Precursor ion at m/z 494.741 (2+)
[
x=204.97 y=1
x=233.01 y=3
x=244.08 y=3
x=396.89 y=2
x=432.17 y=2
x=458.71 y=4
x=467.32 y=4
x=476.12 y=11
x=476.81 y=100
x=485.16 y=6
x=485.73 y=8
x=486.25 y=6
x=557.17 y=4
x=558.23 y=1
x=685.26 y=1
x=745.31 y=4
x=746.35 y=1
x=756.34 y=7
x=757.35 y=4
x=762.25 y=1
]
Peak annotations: 233.01 (b2), 244.08 (y2), 432.17 (b4), 485.73 (p-18^2+), 557.17 (y5), 558.23 (y5 isotope), 745.31 (b7), 746.35 (b7 isotope), 756.34 (y7), 757.35 (y7 isotope)
Likeliest peptide: TMAQPTDPK - secure
Molecular formula: C41H69N11O15S
Monoisotopic mass: 987.4695 Da
Intensity explained: 22%
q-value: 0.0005
Measured neutral mass: 987.467 Da
Residues the ladder does not order: T1-M2, A3-Q4, P5-D7, P8-K9

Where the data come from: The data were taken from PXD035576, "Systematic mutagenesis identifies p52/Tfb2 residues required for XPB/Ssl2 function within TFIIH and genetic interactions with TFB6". organism=Saccharomyces cerevisiae. Conditions of this sample: material: Rad3-protein A immunoprecipitate (TFIIH) from whole-cell extract; medium: CSM minus leucine; extract: IgG pull-down, TEV elution, trypsin digest. The peptides come from proteins digested with trypsin. The peptides were measured on Orbitrap Eclipse. Expect fragment mass errors of up to 0.5 m/z.